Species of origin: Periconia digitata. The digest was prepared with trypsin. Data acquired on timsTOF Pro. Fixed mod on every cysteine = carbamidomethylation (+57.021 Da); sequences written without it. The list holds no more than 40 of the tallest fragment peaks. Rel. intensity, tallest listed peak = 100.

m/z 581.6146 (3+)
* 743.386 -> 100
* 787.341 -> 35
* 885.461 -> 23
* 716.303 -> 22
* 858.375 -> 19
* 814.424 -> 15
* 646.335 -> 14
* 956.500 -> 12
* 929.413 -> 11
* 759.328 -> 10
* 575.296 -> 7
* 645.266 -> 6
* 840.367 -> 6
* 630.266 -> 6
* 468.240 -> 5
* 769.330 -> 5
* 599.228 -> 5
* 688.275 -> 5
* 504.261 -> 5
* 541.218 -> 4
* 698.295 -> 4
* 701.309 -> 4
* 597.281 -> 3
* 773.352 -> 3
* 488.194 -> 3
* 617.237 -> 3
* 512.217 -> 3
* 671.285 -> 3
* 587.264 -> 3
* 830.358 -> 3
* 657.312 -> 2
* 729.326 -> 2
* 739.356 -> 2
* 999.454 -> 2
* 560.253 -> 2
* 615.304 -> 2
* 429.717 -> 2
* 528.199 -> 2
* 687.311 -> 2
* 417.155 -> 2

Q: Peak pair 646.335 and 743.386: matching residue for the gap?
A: A residue mass of 97.053, that of proline (P), matches the observed gap of 97.051.

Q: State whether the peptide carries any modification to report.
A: No, none to report.

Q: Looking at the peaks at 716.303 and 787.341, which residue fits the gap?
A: Gap of 71.038 observed, consistent with residue mass 71.037 for alanine (A).

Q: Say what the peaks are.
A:
504.261 y4
575.296 y5
646.335 y6
743.386 y7
814.424 y8
885.461 y9
956.500 y10
645.266 b6
716.303 b7
787.341 b8
858.375 b9
929.413 b10
698.295 b7-H2O
769.330 b8-H2O
840.367 b9-H2O
417.155 internal-AETD
468.240 internal-PAAVE
597.281 internal-PAAVEE

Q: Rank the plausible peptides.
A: {"VEAETDAAAAAPAAVEEK": 0.99}

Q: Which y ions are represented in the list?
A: y4, y5, y6, y7, y8, y9 and y10.

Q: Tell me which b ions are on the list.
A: b6, b7, b8, b9 and b10.

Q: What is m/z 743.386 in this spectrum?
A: m/z: 743.386 | Ion: y7 | Description: the last 7 residues (PAAVEEK), charge 1+